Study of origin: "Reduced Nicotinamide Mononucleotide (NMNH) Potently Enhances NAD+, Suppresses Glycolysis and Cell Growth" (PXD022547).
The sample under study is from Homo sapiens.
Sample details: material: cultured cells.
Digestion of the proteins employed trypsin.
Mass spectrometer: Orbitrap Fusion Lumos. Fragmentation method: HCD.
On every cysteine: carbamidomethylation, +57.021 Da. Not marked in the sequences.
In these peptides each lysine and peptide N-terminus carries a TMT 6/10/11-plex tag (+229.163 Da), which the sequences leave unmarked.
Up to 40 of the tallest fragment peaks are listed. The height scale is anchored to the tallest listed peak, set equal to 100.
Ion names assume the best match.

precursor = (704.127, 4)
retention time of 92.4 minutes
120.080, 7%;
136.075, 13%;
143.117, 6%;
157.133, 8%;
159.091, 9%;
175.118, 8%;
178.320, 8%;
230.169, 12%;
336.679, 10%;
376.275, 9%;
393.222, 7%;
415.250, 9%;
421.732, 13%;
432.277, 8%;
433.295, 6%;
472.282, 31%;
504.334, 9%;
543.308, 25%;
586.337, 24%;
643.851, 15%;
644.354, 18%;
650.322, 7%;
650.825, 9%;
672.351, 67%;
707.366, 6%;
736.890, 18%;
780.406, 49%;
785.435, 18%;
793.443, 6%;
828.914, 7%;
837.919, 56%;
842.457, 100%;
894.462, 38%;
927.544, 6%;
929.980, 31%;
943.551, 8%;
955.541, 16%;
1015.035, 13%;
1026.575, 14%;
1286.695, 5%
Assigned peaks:
ion	m/z
y1 +R	175.118
y5	943.551
y5++	472.282
y7++ +LD	586.337
y8 +D	1286.695
y8++	643.851
y9++ +W	736.890
y10++ +S	780.406
y11++ +D	837.919
y12++ +L	894.462
y13++ +A	929.980
y15++ +GL	1015.035
b2 +AN	415.250
b3 +Q	543.308
b4 +E	672.351
b5 +L	785.435
b6 +G	842.457
b7 +L	955.541
b8 +A	1026.575
y11-H2O++	828.914
a4	644.354
a7	927.544
F immonium	120.080
Y immonium	136.075
W immonium	159.091
intact tag	230.169
Peptide matches:
1. ANQELGLALDSWDLDFYTKR - 99%
Modifications: only the fixed ones
Molecular formula: C122[13C]8H199N29[15N]2O38
Calculated monoisotopic mass: 2812.4801 Da
Intensity explained: 84%
Backbone bonds with an ion: 14 of 19
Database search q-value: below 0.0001
Protein: Phosphoribosylformylglycinamidine synthase (PFAS, O15067)
Position in protein: 187-206
Protein's organism: Homo sapiens
Residues whose order the peaks leave open: A1-N2, L14-D15, F16-K19